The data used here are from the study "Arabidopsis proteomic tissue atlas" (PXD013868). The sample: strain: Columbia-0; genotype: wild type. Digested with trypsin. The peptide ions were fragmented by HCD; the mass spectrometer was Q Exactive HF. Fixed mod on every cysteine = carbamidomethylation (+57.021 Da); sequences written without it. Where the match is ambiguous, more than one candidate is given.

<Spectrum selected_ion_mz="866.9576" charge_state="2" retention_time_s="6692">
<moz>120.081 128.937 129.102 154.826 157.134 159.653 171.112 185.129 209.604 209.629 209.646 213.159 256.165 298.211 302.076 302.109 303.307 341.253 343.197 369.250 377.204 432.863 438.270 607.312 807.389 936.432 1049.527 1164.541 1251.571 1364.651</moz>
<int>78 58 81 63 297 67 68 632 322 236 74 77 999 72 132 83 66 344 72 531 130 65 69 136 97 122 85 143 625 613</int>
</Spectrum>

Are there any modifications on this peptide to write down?
Modifications to report: none.

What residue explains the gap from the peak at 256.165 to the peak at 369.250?
The residue mass of leucine or isoleucine (L/I) is 113.084, which matches the gap of 113.085.

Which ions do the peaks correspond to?
  377.20 y3 +TEK
  607.31 y5 +MV
  807.39 y7 +AE
  936.43 y8 +E
  1049.53 y9 +I
  1164.54 y10 +D
  1251.57 y11 +S
  1364.65 y12 +L
  185.13 b2 +IA
  256.17 b3 +A
  369.25 b4 +I
  129.10 y1-H2O
  157.13 a2
  341.25 a4
  298.21 int. AIL

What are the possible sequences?
  IAAILSDIEAEMVTEK, 0.99

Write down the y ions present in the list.
y3, y5, y7, y8, y9, y10, y11 and y12.

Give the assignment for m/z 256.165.
m/z: 256.165 | Ion: b3 | Description: the first 3 residues (IAA), charge 1+

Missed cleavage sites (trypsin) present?
None.